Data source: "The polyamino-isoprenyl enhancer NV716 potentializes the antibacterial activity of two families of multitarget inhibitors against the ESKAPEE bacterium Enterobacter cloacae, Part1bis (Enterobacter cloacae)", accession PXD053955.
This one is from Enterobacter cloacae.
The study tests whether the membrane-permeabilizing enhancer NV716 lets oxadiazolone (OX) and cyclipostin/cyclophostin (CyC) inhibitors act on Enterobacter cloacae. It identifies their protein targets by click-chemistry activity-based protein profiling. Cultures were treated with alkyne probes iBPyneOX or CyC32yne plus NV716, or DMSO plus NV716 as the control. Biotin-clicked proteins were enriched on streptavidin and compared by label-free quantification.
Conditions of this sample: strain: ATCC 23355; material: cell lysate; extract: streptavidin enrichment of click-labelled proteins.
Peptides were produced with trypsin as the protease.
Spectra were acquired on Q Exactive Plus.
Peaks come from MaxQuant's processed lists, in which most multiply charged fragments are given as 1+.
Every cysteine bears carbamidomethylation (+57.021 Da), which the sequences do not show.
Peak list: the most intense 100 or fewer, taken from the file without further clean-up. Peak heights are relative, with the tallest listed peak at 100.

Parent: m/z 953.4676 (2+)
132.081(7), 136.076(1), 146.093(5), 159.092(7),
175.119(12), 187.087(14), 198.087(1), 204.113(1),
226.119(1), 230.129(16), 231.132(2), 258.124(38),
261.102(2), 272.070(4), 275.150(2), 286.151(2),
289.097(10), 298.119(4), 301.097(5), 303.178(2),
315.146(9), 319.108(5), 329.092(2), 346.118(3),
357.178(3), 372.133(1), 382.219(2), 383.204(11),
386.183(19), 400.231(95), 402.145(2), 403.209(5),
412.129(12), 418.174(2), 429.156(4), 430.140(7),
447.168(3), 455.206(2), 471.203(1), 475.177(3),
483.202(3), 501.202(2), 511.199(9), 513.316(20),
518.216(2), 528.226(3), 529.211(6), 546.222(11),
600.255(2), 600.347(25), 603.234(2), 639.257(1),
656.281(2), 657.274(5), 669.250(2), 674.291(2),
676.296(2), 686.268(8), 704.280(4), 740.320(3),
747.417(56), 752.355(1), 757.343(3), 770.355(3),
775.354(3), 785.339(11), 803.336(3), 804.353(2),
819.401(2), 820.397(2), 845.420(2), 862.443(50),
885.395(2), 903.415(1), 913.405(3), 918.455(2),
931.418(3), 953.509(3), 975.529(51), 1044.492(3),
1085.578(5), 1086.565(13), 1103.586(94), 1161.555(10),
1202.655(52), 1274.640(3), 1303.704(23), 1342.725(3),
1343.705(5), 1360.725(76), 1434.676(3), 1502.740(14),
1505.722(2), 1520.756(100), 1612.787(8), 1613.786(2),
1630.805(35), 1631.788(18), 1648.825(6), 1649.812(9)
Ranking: {"AWQCGTVQLDFSLPQR": "99%"}
PTMs: only the fixed ones | Share of listed intensity explained: 84% | Backbone bonds with an ion: 14 of 15 | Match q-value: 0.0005 | Order taken from the database: A1-W2
Peak annotations: 175.12: y1 | 303.18: y2 | 400.23: y3 | 513.32: y4 | 600.35: y5 | 747.42: y6 | 862.44: y7 | 975.53: y8 | 1103.59: y9 | 1202.66: y10 | 1303.70: y11 | 1360.73: y12 | 1520.76: y13 | 1648.83: y14 | 258.12: b2 | 386.18: b3 | 603.23: b5 | 704.28: b6 | 931.42: b8 | 1044.49: b9 | 286.15: y2-NH3 | 382.22: y3-H2O | 383.20: y3-NH3 | 845.42: y7-NH3 | 1085.58: y9-H2O | 1086.57: y9-NH3 | 1342.73: y12-H2O | 1343.71: y12-NH3 | 1502.74: y13-H2O | 1630.81: y14-H2O | 1631.79: y14-NH3 | 686.27: b6-H2O | 785.34: b7-H2O | 913.41: b8-H2O | 230.13: a2 | 676.30: a6 | 903.42: a8 | 226.12: int PQ | 261.10: int QC-CO | 289.10: int QC | 301.10: int CGT-H2O | 315.15: int WQ | 319.11: int CGT | 346.12: int QCG | 357.18: int QLD | 418.17: int CGTV | 447.17: int QCGT | 475.18: int WQC | 159.09: imm W | 231.13: a2 isotope | 1649.81: y14 isotope